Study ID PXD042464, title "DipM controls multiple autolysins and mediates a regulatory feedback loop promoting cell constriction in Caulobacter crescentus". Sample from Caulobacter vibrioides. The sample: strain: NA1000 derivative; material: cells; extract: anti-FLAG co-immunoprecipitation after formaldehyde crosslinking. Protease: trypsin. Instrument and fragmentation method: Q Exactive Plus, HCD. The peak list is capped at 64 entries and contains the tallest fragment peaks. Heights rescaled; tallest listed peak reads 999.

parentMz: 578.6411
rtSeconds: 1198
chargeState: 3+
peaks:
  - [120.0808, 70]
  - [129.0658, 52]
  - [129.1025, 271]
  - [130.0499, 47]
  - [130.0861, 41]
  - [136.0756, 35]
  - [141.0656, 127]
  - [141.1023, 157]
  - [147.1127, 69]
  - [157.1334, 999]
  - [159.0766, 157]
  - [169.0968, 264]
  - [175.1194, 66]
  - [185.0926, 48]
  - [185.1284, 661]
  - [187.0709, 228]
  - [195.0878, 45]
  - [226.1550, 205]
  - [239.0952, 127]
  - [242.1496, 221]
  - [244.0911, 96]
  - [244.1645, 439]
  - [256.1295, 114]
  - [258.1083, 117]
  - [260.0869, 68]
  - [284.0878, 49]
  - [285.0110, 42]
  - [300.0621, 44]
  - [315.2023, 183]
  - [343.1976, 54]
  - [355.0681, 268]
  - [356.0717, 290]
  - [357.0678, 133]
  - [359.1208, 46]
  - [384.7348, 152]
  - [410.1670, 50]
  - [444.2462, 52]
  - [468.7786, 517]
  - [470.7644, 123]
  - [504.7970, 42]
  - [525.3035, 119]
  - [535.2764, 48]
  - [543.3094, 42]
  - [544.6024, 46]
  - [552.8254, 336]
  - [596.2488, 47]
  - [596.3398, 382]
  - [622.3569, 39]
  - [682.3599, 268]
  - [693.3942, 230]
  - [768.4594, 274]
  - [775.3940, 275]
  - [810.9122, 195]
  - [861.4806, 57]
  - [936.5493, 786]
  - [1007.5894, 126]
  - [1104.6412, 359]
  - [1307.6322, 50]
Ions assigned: 147.1127 (y1+), 244.1645 (y2+), 315.2023 (y3+), 444.2462 (y4+), 543.3094 (y5+), 768.4594 (y7+), 384.7348 (y7++), 936.5493 (y9+), 468.7786 (y9++), 1007.5894 (y10+), 1104.6412 (y11+), 552.8254 (y11++), 596.3398 (y12++), 682.3599 (y14++), 775.3940 (y16++), 810.9122 (y17++), 185.1284 (b2+), 242.1496 (b3+), 129.1025 (y1-H2O+), 130.0861 (y1-NH3+), 226.1550 (y2-H2O+), 525.3035 (y5-H2O+), 157.1334 (a2+), 129.0658 (int. AG), 141.1023 (int. PA-CO), 159.0766 (int. GE-CO), 169.0968 (int. PA), 185.0926 (int. SP), 187.0709 (int. GE), 244.0911 (int. GEG), 256.1295 (int. SPA), 258.1083 (int. AGE), 260.0869 (int. GDS), 359.1208 (int. GEGD), 622.3569 (int. PAPKVE)
Best candidate: LAGEGDSPAPAPKVEAPK
Conf.: 99%
Also possible: none
PTMs: none
Molecular formula: C76H124N20O26
Error: +1.1 ppm
Cleavages seen: 14 of 17